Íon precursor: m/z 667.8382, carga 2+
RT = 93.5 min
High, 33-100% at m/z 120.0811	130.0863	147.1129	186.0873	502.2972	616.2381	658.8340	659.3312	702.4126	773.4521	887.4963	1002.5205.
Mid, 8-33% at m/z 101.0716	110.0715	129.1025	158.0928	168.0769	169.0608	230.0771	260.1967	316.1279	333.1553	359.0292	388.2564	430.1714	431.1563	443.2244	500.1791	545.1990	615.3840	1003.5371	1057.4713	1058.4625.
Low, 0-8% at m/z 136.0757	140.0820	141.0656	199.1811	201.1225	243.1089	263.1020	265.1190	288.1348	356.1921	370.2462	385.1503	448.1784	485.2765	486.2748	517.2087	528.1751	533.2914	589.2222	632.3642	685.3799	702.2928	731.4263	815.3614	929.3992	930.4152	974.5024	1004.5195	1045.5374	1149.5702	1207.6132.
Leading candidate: QGFDNASLNQIK, probability 0.99
Modifications: none
Formula: C57H91N17O20
Mass error: -0.6 ppm
Intensity explained: 83%
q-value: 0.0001
Neutral mass: 1333.662 Da
Identified fragments: imm F = 120.0811, y6 = 702.4126, y1 = 147.1129, y7 = 773.4521, precursor-NH3^2 = 659.3312, b6-NH3 = 616.2381, y4 = 502.2972, y1-NH3 = 130.0863, precursor-H2O^2 = 658.8340, y8 = 887.4963, b2 = 186.0873, y9 = 1002.5205, y5 = 615.3840, y2 = 260.1967, y1-H2O = 129.1025, a1 = 101.0716, b4-H2O = 430.1714, b3-NH3 = 316.1279, b4-NH3 = 431.1563, b3 = 333.1553, b2-H2O = 168.0769, b10-NH3 = 1058.4625, b5-NH3 = 545.1990, internal-DN = 230.0771, a2 = 158.0928, y3 = 388.2564, internal-SLNQ = 443.2244, b2-NH3 = 169.0608, b10-H2O = 1057.4713, internal-LNQ = 356.1921, b8-H2O = 815.3614, internal-NQ = 243.1089, y3-H2O = 370.2462, internal-SL = 201.1225, y4-NH3 = 485.2765, y6-NH3 = 685.3799, b4 = 448.1784, internal-FD = 263.1020

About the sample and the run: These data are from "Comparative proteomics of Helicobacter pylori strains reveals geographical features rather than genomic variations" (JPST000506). The sample: organism: Helicobacter pylori. The proteins underwent trypsin digestion.